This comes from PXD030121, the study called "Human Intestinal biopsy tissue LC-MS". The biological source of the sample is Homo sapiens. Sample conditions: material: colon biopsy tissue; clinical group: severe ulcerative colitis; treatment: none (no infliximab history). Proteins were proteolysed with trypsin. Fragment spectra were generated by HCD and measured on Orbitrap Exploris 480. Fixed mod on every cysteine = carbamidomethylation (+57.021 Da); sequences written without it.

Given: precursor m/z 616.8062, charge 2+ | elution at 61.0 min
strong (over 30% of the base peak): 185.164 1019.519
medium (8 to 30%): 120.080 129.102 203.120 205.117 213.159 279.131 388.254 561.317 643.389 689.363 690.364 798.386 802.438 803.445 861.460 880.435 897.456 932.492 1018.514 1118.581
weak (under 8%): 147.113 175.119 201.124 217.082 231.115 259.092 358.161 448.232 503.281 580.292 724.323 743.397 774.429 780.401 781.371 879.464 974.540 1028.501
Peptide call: LAQANGWGVMVS
Certainty: 0.75
Alternatives: none in contention
Annotated peaks:
205.117	y2
781.371	b8-NH3
798.386	b8
879.464	b9-H2O
880.435	b9-NH3
897.456	b9
1028.501	b10